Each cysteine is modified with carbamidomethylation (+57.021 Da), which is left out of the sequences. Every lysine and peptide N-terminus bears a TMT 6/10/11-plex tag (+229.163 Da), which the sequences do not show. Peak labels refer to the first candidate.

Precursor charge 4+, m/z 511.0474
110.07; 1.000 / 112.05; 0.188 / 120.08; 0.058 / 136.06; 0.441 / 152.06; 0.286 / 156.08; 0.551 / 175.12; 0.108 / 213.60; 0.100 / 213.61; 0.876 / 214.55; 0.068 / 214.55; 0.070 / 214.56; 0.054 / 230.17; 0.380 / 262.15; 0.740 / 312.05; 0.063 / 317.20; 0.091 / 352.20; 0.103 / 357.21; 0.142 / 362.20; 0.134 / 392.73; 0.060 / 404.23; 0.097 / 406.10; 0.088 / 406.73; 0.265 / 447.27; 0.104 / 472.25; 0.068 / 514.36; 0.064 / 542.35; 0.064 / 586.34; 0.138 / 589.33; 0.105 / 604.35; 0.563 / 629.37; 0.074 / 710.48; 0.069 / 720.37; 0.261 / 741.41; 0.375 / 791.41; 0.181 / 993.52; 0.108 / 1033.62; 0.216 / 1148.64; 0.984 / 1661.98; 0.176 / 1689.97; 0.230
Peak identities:
110.07 Imm-H
1148.64 b6
156.08 y1
230.17 tag ion
1689.97 b9
1033.62 b5
1661.98 a9
447.27 y6^2+
352.20 y3
317.20 b1
629.37 b11^3+
542.35 int(PSK)
120.08 Imm-F
Ranking:
- SFPKDDPSKPVH (60%)
Measured neutral mass: 2040.160 Da

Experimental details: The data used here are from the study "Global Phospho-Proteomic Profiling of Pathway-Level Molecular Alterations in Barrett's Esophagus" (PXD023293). The sample was prepared from Homo sapiens. Recorded for this sample: material: esophageal biopsy; multiplexed: Barrett's esophagus, paired adjacent normal and non-Barrett's control biopsies. Protease: trypsin. Data were collected on Q Exactive HF-X. Charge deconvolution was applied to those fragments whose charge was readable.